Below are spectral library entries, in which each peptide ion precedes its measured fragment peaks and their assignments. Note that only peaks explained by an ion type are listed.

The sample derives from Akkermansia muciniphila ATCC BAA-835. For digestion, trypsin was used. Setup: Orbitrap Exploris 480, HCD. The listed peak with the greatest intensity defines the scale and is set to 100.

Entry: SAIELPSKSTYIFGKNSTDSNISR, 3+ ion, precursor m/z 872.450
```
120.0804 = 3% [F immonium]
131.0813 = 3% [a2]
136.0753 = 4% [Y immonium]
159.0764 = 5% [b2]
186.1236 = 4% [int(GK)]
215.1394 = 2% [int(IE-28)]
243.1334 = 9% [int(IE)]
272.1601 = 14% [b3]
313.1867 = 4% [int(PSK)]
356.2202 = 2% [int(IEL)]
373.2083 = 4% [a4]
383.1929 = 7% [b4-18]
401.2026 = 33% [b4]
486.2902 = 5% [a5]
514.2870 = 7% [b5]
561.2806 = 4% [y10^2]
576.3093 = 13% [y5]
589.7911 = 6% [y11^2]
663.3248 = 7% [y12^2]
691.3373 = 4% [y6]
792.3845 = 6% [y7]
819.7609 = 10% [y22^3]
843.4412 = 2% [y23^3]
866.4461 = 5% [parent-18^3]
868.9664 = 2% [b16^2]
879.4180 = 12% [y8]
895.4371 = 5% [y16^2]
959.4825 = 5% [y17^2]
993.4594 = 25% [y9]
1003.0039 = 7% [y18^2]
1020.5261 = 3% [b19^2]
1042.5334 = 6% [y19-18^2]
1043.0225 = 10% [y19-17^2]
1051.5322 = 100% [y19^2]
1108.0770 = 16% [y20^2]
1121.5547 = 5% [y10]
1163.5897 = 3% [y21-18^2]
1172.5950 = 18% [y21^2]
1177.6040 = 5% [b11]
1178.5807 = 17% [y11]
1229.1398 = 4% [y22^2]
1290.6954 = 4% [b12]
1325.6439 = 12% [y12]
1438.7399 = 4% [y13]
```
Probability correct: 99%